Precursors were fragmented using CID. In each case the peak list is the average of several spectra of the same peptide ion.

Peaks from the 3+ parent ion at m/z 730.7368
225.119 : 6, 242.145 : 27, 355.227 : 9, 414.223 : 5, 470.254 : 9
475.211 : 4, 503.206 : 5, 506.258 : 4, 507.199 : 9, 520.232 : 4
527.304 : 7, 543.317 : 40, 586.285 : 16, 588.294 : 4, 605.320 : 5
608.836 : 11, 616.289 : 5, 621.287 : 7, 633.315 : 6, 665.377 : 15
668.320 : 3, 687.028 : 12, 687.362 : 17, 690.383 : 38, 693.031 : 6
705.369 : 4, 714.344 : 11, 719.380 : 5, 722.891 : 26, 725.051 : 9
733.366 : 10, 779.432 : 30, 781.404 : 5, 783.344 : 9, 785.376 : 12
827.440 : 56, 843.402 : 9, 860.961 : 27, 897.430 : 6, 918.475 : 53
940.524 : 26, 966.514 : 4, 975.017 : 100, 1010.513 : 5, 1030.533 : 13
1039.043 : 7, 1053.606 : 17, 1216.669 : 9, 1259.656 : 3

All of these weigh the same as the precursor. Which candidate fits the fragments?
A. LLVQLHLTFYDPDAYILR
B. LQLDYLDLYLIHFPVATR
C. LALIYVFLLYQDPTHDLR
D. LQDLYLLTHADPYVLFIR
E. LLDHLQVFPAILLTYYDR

B
The counts of b and y ions that match are 2 for A, 20 for B, 1 for C, 8 for D and 3 for E.

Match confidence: 0.99
Fragment ions: 543.317: y5, 690.383: y6, 827.440: y7, 414.223: y7^2, 940.524: y8, 1053.606: y9, 527.304: y9^2, 1216.669: y10, 608.836: y10^2, 665.377: y11^2, 722.891: y12^2, 779.432: y13^2, 860.961: y14^2, 918.475: y15^2, 975.017: y16^2, 1039.043: y17^2, 693.031: y17^3, 242.145: b2, 355.227: b3, 470.254: b4, 633.315: b5, 1030.533: y17-17^2, 225.119: b2-17, 616.289: b5-17, 605.320: a5, 725.051: prec-17^3, 507.199: internal-DYLD, 520.232: internal-QLDY